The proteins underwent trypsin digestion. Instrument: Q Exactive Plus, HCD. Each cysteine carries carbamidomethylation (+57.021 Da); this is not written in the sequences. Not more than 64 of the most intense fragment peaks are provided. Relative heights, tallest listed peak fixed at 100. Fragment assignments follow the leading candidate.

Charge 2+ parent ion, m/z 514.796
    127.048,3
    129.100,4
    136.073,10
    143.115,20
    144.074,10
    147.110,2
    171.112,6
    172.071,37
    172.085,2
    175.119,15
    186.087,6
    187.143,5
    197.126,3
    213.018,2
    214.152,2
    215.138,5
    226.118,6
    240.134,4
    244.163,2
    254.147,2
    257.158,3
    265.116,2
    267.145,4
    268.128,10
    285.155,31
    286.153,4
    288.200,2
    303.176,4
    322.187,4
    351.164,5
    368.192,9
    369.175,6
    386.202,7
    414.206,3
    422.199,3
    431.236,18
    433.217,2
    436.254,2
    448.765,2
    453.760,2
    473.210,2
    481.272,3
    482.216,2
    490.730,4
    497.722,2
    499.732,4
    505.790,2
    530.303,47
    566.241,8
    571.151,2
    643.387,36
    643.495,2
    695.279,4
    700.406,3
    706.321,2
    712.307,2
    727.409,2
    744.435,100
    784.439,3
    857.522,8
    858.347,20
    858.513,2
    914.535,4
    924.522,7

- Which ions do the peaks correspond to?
  175.119 y1, 303.176 y2, 431.236 y3, 530.303 y4, 643.387 y5, 744.435 y6, 857.522 y7, 914.535 y8, 172.071 b2, 285.155 b3, 386.202 b4, 286.153 y2-NH3, 414.206 y3-NH3, 727.409 y6-NH3, 448.765 y8-H2O²⁺, 267.145 b3-H2O, 268.128 b3-NH3, 368.192 b4-H2O, 369.175 b4-NH3, 481.272 b5-H2O, 144.074 a2, 257.158 a3, 505.790 precursor-H2O²⁺, 171.112 int GL, 187.143 int LT-CO, 197.126 int LT-H2O, 215.138 int LT

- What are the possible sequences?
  {"NGLTIVQQR": "99%"}